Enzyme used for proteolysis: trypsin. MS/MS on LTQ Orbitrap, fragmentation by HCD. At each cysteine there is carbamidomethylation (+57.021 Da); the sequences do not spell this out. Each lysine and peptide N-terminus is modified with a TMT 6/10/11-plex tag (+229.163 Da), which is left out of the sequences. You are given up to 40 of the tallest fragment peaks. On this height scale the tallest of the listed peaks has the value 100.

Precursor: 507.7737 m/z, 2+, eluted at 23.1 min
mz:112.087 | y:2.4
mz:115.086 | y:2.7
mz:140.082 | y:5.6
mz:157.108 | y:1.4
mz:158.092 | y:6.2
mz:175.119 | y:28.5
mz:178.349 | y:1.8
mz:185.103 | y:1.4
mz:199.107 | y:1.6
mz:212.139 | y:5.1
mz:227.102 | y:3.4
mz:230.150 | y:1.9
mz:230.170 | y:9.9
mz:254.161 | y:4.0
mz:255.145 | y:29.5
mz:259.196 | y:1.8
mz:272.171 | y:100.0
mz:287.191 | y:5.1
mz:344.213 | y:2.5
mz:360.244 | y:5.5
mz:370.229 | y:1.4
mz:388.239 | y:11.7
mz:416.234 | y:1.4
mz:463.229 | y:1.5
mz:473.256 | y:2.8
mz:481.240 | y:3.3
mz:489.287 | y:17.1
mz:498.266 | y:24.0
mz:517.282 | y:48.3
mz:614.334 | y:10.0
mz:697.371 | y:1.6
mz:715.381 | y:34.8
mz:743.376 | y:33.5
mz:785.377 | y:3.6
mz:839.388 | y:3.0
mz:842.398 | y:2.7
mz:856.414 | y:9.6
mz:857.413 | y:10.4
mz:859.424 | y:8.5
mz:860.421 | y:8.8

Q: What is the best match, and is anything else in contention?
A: GTEPEPR
Estimated probability: 0.99
Could also be: n/a

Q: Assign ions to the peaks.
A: 112.087 (immonium R-NH3); 157.108 (y1-H2O); 158.092 (y1-NH3); 175.119 (y1); 199.107 (internal EP-CO); 227.102 (internal EP); 230.170 (intact tag); 254.161 (y2-H2O); 255.145 (y2-NH3); 259.196 (a1); 272.171 (y2); 287.191 (b1); 360.244 (a2); 370.229 (b2-H2O); 388.239 (b2); 481.240 (y4-NH3); 489.287 (a3); 498.266 (y4); 517.282 (b3); 614.334 (b4); 715.381 (a5); 743.376 (b5)

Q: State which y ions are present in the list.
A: y1, y2 and y4.